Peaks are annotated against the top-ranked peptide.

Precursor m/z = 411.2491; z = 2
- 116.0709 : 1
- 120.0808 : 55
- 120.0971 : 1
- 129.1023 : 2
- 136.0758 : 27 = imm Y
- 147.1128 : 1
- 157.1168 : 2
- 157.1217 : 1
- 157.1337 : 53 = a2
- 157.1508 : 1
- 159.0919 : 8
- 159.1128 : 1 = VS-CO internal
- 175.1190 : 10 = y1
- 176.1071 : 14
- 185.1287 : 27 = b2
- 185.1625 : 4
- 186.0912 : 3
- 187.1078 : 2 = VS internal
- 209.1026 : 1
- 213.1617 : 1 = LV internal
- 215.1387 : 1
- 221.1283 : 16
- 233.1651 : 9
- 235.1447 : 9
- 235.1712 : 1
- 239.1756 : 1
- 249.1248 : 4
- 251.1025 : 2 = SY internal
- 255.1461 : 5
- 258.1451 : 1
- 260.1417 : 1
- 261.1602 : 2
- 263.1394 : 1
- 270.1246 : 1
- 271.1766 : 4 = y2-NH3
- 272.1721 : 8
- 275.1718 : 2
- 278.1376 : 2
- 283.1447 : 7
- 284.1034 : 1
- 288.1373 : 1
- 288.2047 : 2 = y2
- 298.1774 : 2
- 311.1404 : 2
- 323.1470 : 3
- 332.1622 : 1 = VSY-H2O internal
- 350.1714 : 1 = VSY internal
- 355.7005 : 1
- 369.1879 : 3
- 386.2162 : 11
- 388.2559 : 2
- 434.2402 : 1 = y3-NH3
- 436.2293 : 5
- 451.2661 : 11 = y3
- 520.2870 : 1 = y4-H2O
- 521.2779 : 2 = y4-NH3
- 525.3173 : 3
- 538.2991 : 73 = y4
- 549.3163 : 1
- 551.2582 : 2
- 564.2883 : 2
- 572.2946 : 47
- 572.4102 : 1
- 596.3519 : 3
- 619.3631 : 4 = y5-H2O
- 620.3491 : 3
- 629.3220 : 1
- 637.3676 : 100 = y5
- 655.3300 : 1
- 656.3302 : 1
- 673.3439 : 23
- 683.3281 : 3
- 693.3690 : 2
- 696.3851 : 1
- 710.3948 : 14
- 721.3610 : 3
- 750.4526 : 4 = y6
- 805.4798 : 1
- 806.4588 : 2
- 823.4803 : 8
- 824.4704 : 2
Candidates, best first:
1. ALVSYIR: 99%
Precursor mass error: +3.6 ppm | Backbone bonds with an ion: 6 of 6 | Protein match: Carbamoyl phosphate synthase small chain (carA, F0RF20) | Location: 122-128 | Precursor neutral mass: 820.484 Da
Likely interfering peptide: VYFINAHLQK, charge 3, m/z 411.57; its peaks: y1 147.1128, b2 263.1394, y2 275.1718, y3 388.2559, y4 525.3173, y5 596.3519, y6 710.3948, y7 823.4803

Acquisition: The study's record names Cellulophaga lytica and Pseudosulfitobacter pseudonitzschiae. Recorded for this sample: material: cells from agar colonies; medium: RMAR agar (1.2% agar). Digest: trypsin. The mass spectrometer used was Orbitrap Exploris 480, with HCD as the fragmentation method.